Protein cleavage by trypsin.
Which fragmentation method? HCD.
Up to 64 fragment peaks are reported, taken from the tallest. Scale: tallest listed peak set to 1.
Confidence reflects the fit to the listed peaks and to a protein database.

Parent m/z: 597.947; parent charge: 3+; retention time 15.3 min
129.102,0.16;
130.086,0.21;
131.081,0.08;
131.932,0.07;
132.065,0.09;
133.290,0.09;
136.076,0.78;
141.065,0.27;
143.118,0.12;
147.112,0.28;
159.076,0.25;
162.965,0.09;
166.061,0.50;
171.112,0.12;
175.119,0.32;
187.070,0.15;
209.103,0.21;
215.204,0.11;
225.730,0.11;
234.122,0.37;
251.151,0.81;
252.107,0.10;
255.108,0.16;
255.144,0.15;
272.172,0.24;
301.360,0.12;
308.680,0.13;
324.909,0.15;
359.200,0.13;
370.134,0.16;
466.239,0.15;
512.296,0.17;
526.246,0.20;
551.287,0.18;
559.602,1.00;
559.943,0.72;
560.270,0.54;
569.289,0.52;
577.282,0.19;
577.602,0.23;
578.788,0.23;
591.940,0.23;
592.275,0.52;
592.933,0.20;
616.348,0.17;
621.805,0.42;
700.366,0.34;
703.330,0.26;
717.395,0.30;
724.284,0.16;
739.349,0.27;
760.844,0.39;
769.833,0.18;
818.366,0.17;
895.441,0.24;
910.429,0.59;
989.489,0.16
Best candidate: DRDYSSTSYTSTRPR
Confidence in the match: 0.99
Modified residues: none
Chemical formula: C73H114N24O29
Intensity explained: 43%
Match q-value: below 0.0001
Precursor neutral mass: 1790.819 Da
Order taken from the database: R2-D3, T7-Y9, S11-R13
Explained peaks:
ion	m/z
imm Y	136.076
y1	175.119
b2-NH3	255.108
y2-NH3	255.144
y2	272.172
y5 2+	308.680
y6 2+	359.200
b3-NH3	370.134
y4-NH3	512.296
y14 3+	559.602
y10-H2O 2+	569.289
prec-H2O 3+	591.940
prec-NH3 3+	592.275
y5	616.348
y11 2+	621.805
y6-NH3	700.366
y12 2+	703.330
y6	717.395
b6	724.284
b13 2+	760.844